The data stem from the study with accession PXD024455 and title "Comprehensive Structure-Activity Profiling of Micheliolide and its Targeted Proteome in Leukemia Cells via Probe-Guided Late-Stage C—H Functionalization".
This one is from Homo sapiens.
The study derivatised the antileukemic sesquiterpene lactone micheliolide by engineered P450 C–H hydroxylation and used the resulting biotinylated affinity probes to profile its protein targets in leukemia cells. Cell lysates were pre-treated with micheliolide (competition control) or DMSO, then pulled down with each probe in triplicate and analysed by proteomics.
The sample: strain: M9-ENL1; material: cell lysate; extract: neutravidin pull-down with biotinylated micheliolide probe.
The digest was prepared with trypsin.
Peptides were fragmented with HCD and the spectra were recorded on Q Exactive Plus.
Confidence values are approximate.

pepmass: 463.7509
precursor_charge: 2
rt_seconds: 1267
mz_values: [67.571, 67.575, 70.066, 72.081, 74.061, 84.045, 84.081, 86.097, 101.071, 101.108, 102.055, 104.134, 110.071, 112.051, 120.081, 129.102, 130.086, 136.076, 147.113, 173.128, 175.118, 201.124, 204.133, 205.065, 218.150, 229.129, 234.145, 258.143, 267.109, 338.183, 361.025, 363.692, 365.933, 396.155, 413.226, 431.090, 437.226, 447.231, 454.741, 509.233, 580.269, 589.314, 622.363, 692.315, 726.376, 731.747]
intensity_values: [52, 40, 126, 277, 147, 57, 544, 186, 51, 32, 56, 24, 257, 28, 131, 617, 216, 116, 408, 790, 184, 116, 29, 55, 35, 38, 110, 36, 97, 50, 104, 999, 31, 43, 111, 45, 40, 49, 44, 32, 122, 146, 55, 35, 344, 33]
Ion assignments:
147.113: y1+
218.150: y2+
589.314: y5+
726.376: y6+
363.692: y6++
413.226: y7++
201.124: b2+
338.183: b3+
129.102: y1-H2O+
130.086: y1-NH3+
74.061: a1+
173.128: a2+
454.741: p-H2O++
267.109: internal HE
509.233: internal HEEL
72.081: immonium V
84.045: immonium E-H2O
84.081: immonium K-NH3
86.097: immonium L/I
101.108: immonium K
102.055: immonium E
110.071: immonium H
Candidate: TVHEELAK - 0.98
Modified residues: none
Formula: C40H67N11O14
Calculated monoisotopic mass: 925.4869 Da
Share of listed intensity explained: 78%
Bonds covered: 5 of 7
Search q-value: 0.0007
Protein's organism: Homo sapiens
Precursor neutral mass: 925.487 Da